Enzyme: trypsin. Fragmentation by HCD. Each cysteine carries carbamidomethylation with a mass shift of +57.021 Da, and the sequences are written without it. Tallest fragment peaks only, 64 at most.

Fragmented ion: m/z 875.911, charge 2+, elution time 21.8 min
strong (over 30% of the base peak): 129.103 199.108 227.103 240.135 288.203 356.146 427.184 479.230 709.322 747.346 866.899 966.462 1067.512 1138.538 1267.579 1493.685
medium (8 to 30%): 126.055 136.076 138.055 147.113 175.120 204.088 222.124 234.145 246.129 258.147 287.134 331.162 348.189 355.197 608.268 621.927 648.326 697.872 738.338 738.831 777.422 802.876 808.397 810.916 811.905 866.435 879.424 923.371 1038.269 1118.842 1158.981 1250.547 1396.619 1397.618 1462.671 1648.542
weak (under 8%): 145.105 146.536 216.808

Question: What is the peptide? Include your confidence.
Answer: {"EKPEEATSAVTEMNSK": "99%"}

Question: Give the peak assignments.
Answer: y14 at 1493.685, y1-H2O at 129.103, b2-H2O at 240.135, PEE internal at 356.146, PE internal at 227.103, y10 at 1067.512, y14++ at 747.346, y6 at 709.322, precursor-H2O++ at 866.899, y12 at 1267.579, y9 at 966.462, y4 at 479.230, PEEA internal at 427.184, y11 at 1138.538, PE-CO internal at 199.108, y8 at 879.424, y2 at 234.145, y14-H2O++ at 738.338, y7 at 808.397, y5 at 608.268, y13 M+1 at 1397.618, y3 at 348.189, y14-NH3++ at 738.831, y13 at 1396.619, y12-NH3 at 1250.547, y15-NH3++ at 802.876, y1 at 147.113, y3-NH3 at 331.162, b3 at 355.197, b2 at 258.147